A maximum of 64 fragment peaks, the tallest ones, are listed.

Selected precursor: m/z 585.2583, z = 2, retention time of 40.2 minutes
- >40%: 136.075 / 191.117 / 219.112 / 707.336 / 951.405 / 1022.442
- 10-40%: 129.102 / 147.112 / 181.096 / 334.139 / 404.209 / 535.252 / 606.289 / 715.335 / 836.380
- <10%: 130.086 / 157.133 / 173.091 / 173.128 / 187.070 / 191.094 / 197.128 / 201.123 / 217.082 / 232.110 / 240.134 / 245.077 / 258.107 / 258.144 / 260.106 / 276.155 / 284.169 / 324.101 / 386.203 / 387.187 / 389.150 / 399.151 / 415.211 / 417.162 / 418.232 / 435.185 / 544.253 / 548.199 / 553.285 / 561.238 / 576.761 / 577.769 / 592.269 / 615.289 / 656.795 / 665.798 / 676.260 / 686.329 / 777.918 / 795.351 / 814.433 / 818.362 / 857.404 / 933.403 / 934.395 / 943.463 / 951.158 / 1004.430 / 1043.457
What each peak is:
- 147.112: y1
- 276.155: y2
- 404.209: y3
- 535.252: y4
- 606.289: y5
- 707.336: y6
- 836.380: y7
- 951.405: y8
- 1022.442: y9
- 219.112: b2
- 334.139: b3
- 129.102: y1-H2O
- 130.086: y1-NH3
- 258.144: y2-H2O
- 386.203: y3-H2O
- 387.187: y3-NH3
- 818.362: y7-H2O
- 933.403: y8-H2O
- 1004.430: y9-H2O
- 191.117: a2
- 173.091: int TA
- 187.070: int AD
- 217.082: int DE-CO
- 232.110: int MQ-CO
- 245.077: int DE
- 258.107: int QE
- 260.106: int MQ
- 389.150: int MQE
- 417.162: int ADET
Likeliest peptide: FADETAMQEK
Estimated probability: 0.99
Mods: none
Formula: C49H76N12O19S
Mass error: -4.3 ppm
Intensity explained: 73%
Backbone bonds with an ion: 9 of 9
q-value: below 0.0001
Neutral mass: 1168.502 Da

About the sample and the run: Biological source: Cricetulus griseus. Conditions of this sample: strain: CHO-K1 (monoclonal antibody producing); material: cells; medium: SFM-II; treatment: temperature shift to 31 °C. Protein cleavage by trypsin. These are HCD spectra acquired on Orbitrap Eclipse.